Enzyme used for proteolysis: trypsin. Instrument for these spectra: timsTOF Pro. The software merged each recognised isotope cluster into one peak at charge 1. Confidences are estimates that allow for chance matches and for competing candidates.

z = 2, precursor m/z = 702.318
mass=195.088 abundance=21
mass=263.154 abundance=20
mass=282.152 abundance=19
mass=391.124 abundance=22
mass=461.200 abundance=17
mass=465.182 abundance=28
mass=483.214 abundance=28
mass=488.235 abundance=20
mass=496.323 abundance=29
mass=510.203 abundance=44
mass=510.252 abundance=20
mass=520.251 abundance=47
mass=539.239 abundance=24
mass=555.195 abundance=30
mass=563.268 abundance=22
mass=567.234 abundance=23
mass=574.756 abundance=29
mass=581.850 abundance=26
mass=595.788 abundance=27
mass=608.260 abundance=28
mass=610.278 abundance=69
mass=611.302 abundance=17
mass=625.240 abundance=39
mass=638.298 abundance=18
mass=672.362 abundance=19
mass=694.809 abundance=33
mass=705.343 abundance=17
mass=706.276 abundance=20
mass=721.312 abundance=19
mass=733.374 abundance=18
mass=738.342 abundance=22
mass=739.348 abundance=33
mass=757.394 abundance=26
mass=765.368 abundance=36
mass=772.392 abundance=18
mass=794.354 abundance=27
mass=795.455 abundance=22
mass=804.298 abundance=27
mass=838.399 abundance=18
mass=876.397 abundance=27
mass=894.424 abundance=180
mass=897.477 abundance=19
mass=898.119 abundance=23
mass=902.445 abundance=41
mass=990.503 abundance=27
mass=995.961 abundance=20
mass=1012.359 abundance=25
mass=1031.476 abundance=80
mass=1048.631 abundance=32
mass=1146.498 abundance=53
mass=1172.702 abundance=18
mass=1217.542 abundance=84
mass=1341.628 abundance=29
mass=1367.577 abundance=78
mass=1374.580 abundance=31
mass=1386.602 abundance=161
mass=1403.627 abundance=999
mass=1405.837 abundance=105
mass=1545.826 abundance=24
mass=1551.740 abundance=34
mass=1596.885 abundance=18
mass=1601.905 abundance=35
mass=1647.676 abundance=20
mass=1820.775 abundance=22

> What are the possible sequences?
WADHGVQAC[+57.0215]FGR
Probability: 99%

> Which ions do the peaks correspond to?
1403.627 → precursor
894.424 → y8
1217.542 → y11
1031.476 → y9
610.278 → y5
1146.498 → y10
510.203 → b4
794.354 → b7
539.239 → y4
567.234 → b5
738.342 → y6
721.312 → y6-NH3